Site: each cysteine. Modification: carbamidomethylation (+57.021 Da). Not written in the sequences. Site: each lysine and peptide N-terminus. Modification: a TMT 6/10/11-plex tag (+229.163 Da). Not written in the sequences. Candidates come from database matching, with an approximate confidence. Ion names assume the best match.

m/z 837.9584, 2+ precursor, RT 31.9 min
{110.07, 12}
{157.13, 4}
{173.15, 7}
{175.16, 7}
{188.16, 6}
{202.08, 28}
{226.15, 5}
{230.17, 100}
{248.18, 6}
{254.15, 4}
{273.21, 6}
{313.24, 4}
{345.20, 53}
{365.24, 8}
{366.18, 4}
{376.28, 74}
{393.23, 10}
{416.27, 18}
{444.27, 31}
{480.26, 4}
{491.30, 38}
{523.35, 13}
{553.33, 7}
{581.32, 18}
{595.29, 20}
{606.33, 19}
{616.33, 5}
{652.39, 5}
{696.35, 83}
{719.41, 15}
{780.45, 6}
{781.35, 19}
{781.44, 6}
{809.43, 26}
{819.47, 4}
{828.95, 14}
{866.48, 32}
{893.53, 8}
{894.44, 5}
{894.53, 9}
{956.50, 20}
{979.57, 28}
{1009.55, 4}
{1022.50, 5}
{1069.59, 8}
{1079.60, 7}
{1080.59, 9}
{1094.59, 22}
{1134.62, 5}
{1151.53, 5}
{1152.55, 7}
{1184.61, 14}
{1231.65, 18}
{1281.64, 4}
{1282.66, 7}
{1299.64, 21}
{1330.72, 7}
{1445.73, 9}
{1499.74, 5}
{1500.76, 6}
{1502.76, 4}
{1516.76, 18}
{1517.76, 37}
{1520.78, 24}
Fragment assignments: y1 +K 376.28 | y2 +D 491.30 | y3 +N[+0.9840] 606.33 | y4 +I 719.41 | y5 +F 866.48 | y6 +I 979.57 | y7 +D 1094.59 | y8 +H 1231.65 | y8++ 616.33 | y9 +V 1330.72 | b1 +D 345.20 | b2 +V 444.27 | b3 +H 581.32 | b4 +D 696.35 | b5 +I 809.43 | b6 +F 956.50 | b7 +I 1069.59 | b8 +N[+0.9840] 1184.61 | b9 +D 1299.64 | b9-H2O 1281.64 | a2 416.27 | a3 553.33 | a5 781.44 | parent-H2O++ 828.95 | int. HDI 366.18 | imm H 110.07 | whole tag 230.17
Possible peptides:
1. DVHDIFIN[+0.9840]DK | very high
Formula: C70[13C]8H121N15[15N]2O23 | Calculated mass: 1673.9030 Da | Intensity explained: 67% | Cleavages seen: 9 of 9

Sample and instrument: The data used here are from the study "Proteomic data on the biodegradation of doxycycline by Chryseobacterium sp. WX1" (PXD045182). Species of origin: Chryseobacterium sp. P567. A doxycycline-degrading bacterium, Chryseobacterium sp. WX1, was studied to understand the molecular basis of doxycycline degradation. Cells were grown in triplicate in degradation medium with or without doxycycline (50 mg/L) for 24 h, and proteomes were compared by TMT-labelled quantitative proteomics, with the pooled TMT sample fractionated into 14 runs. The peptides come from proteins digested with trypsin. Acquired on Orbitrap Exploris 480 with HCD.